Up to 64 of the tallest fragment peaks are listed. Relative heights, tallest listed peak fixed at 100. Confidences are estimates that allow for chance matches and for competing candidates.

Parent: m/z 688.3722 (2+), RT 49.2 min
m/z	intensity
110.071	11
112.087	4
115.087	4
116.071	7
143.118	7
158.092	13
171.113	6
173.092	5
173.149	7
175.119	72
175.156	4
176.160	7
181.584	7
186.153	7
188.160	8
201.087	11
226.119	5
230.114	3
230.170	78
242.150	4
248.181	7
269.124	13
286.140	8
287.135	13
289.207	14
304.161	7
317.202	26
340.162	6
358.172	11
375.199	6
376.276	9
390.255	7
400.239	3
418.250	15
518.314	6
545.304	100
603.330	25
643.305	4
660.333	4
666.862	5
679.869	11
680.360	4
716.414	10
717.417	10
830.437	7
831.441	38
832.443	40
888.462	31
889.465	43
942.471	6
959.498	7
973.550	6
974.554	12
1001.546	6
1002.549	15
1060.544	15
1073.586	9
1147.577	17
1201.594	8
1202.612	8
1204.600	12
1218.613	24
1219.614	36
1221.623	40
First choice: (tmt)-STQGLDGLAER
Assignment confidence: 99%
Formula: C54[13C]4H99N16[15N]O21 | Error: -0.5 ppm | Bonds covered: 10 of 10 | Observed mass: 1374.730 Da
What each peak is:
y1: 175.119
y2: 304.161
y3: 375.199
y5: 545.304
y6: 660.333
y8: 830.437
b1: 317.202
b2: 418.250
b4: 603.330
b5: 716.414
b6: 831.441
b7: 888.462
b8: 1001.546
y1-NH3: 158.092
y2-NH3: 287.135
y3-NH3: 358.172
y6-NH3: 643.305
b2-H2O: 400.239
a1: 289.207
a2: 390.255
a3: 518.314
a8: 973.550
int(GL-CO): 143.118
int(GL): 171.113
int(AE-CO): 173.092
int(AE): 201.087
int(TQ): 230.114
int(GLA): 242.150
int(GLD): 286.140
immonium R-NH3: 112.087
cleaved tag: 230.170
b6 isotope: 832.443

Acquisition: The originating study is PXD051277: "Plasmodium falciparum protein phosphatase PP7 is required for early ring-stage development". The sample originates from Plasmodium falciparum 3D7. Sample details: strain: 3D7 DiCre PP7-HA:loxP; material: schizonts (saponin-lysed parasite pellet); medium: RPMI 1640 with Albumax II in human erythrocytes; extract: SMOAC phosphopeptide enrichment, basic reversed-phase fractionation; tmt channels: vehicle (DMSO) vs rapamycin-induced PP7 disruption, 5 each; fraction: fraction 4. The digestion used trypsin. The instrument was Orbitrap Eclipse, and the fragmentation method was HCD.